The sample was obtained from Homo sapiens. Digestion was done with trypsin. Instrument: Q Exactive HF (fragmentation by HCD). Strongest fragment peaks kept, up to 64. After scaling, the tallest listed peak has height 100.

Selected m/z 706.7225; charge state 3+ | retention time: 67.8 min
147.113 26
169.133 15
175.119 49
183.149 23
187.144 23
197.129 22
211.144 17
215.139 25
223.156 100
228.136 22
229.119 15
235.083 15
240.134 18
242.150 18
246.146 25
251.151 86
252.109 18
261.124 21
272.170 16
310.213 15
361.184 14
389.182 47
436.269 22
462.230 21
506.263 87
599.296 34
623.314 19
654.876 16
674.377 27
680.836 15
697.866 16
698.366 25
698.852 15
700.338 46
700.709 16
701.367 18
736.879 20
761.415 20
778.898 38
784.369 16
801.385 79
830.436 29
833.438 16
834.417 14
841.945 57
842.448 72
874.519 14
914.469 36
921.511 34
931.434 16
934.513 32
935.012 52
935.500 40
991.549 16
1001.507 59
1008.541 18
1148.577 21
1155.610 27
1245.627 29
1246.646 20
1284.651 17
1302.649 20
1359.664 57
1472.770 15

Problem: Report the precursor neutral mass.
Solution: Evaluating 3 × (m/z − 1.00728) gives 2117.146 Da.

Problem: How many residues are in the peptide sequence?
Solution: It contains 20 residues.

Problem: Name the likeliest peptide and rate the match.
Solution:
#1 HIGKPLLGGPFSLTTHTGER (prob. 99%)

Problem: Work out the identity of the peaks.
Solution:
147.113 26 n/a
169.133 15 n/a
175.119 49 y1
183.149 23 int PL-CO
187.144 23 int LT-CO
197.129 22 int LT-H2O
211.144 17 int PL
215.139 25 int LT
223.156 100 a2
228.136 22 int LGG
229.119 15 n/a
235.083 15 n/a
240.134 18 n/a
242.150 18 n/a
246.146 25 n/a
251.151 86 b2
252.109 18 n/a
261.124 21 n/a
272.170 16 n/a
310.213 15 n/a
361.184 14 y3
389.182 47 int GPFS
436.269 22 b4
462.230 21 y4
506.263 87 n/a
599.296 34 y5
623.314 19 y11^2
654.876 16 n/a
674.377 27 n/a
680.836 15 n/a
697.866 16 n/a
698.366 25 n/a
698.852 15 n/a
700.338 46 y6
700.709 16 precursor-H2O^3
701.367 18 n/a
736.879 20 y14^2
761.415 20 n/a
778.898 38 n/a
784.369 16 y7-NH3
801.385 79 y7
830.436 29 n/a
833.438 16 y16-NH3^2
834.417 14 n/a
841.945 57 y16^2
842.448 72 y16^2 M+1
874.519 14 n/a
914.469 36 y8
921.511 34 n/a
931.434 16 n/a
934.513 32 y18^2
935.012 52 y18^2 M+1
935.500 40 n/a
991.549 16 n/a
1001.507 59 y9
1008.541 18 n/a
1148.577 21 y10
1155.610 27 n/a
1245.627 29 y11
1246.646 20 n/a
1284.651 17 y12-H2O
1302.649 20 y12
1359.664 57 y13
1472.770 15 y14

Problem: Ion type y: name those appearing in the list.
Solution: y1, y3, y4, y5, y6, y7, y8, y9, y10, y11, y12, y13, y14, y16 and y18.

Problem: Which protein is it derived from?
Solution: Protein SCO1 homolog, mitochondrial (SCO1, O75880), residues 130 to 149.